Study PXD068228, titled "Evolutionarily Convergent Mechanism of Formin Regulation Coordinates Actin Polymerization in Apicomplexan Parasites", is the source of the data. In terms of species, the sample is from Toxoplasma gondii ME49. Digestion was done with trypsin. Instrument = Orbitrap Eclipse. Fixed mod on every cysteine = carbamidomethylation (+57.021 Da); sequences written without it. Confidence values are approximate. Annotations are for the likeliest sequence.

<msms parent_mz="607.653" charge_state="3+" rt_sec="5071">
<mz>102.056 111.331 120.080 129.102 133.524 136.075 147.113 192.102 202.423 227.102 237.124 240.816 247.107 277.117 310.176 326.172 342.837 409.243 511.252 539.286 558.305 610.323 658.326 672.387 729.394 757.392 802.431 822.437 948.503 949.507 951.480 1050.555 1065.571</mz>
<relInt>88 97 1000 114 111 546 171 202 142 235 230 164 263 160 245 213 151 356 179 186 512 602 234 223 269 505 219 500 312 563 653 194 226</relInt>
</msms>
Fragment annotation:
120.080  imm(F)
951.480  y8
610.323  b6
136.075  imm(Y)
757.392  b7
822.437  y7
409.243  y3
729.394  a7
310.176  y2
227.102  int PE
326.172  b3
539.286  b5
511.252  int PEVNA
147.113  y1
129.102  y1-H2O
102.056  imm(E)
Peptide matches:
- VPEVNAFIEGNEIVYK (confidence 99%)
Modifications: none; Monoisotopic mass: 1819.9356 Da; Intensity explained: 59%; Cleavages seen: 9 of 15; Protein match: dihydrolipoyllysine-residue succinyltransferase (TGME49_219550, A0A125YJF1); Neutral mass: 1819.937 Da